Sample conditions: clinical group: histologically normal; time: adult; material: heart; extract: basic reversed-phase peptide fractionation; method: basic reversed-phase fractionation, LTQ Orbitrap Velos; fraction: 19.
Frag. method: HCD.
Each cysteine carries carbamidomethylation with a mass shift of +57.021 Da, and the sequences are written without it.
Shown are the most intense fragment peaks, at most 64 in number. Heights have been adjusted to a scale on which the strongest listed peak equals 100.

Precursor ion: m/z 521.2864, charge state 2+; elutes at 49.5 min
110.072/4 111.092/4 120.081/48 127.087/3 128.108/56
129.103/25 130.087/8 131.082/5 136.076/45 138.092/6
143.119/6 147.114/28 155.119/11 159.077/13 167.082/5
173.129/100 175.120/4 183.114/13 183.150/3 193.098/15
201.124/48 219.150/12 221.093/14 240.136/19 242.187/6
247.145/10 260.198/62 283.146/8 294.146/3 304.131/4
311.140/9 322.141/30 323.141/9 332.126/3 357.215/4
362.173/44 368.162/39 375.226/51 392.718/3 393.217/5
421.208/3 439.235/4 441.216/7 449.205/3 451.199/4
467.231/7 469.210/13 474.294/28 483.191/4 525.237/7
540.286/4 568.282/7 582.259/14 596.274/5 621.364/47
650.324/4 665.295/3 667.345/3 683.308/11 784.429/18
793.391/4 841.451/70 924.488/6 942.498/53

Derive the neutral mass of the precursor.
1040.558 Da, where the mass equals 2 times (m/z − 1.00728).

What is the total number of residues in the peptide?
9 amino acid residues.

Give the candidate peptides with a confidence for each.
1. VTGYFVDLK | 99%

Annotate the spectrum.
120.081 -> imm F | 129.103 -> y_1-H2O | 130.087 -> y_1-NH3 | 131.082 -> internal TG-CO | 136.076 -> imm Y | 147.114 -> y_1 | 159.077 -> internal TG | 173.129 -> a_2 | 183.114 -> b_2-H2O | 193.098 -> internal GY-CO | 201.124 -> b_2 | 219.150 -> internal FV-CO | 221.093 -> internal GY | 240.136 -> b_3-H2O | 242.187 -> y_2-H2O | 247.145 -> internal FV | 260.198 -> y_2 | 283.146 -> internal YF-CO | 304.131 -> internal TGY-H2O | 311.140 -> internal YF | 322.141 -> internal TGY | 357.215 -> y_3-H2O | 362.173 -> internal FVD | 368.162 -> internal GYF | 375.226 -> y_3 | 392.718 -> y_6^2+ | 393.217 -> a_4 | 421.208 -> b_4 | 467.231 -> internal GYFV | 469.210 -> internal TGYF | 474.294 -> y_4 | 525.237 -> internal YFVD | 540.286 -> a_5 | 568.282 -> b_5 | 621.364 -> y_5 | 667.345 -> b_6 | 784.429 -> y_6 | 841.451 -> y_7 | 924.488 -> y_8-H2O | 942.498 -> y_8

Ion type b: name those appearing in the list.
b2, b4, b5 and b6.

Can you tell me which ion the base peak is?
The ion observed at m/z 173.129 is a_2. It represents the first 2 residues (VT), charge 1+, minus CO.

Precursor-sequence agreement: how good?
With a calculated m/z of 521.2844, the error comes to +3.8 ppm.

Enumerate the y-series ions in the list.
y1, y2, y3, y4, y5, y6, y7 and y8.